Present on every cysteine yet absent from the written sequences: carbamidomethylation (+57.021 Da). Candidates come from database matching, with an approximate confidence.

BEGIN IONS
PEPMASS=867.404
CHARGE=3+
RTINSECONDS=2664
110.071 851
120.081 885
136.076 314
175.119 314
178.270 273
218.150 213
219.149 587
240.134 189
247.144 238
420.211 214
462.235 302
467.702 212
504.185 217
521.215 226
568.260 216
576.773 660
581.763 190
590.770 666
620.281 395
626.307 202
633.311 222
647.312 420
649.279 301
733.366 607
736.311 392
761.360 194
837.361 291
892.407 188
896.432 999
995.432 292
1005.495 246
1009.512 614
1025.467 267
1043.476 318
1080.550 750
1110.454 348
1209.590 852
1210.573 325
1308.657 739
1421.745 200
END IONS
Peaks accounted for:
218.150,y2
420.211,y4
649.279,y7
736.311,y8
837.361,y9
995.432,y11
1110.454,y12
462.235,b4
892.407,b8
1005.495,b9
240.134,PAA internal
120.081,immonium F
136.076,immonium Y
Sequences that fit:
- VYQAVTDDLPAAFVDGTTSGGDSDAK (0.90)
Explained intensity: 26% | Bond coverage: 10 of 25 | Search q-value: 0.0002 | Source protein: Repulsive guidance molecule B (RGMB, Q6NW40) | Location: 231-256 | Observed mass: 2599.190 Da | Order not fixed by the main ion series: V1-A4, V5-D8, P10-V14, G16-T17, G20-D22, S23-D24, A25-K26

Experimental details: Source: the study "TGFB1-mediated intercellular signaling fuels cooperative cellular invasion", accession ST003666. This one is from Homo sapiens. Sample details: material: conditioned medium; strain: follower subpopulation. Digested with trypsin. Acquired on Thermo Orbitrap Fusion Lumos Tribrid with HCD.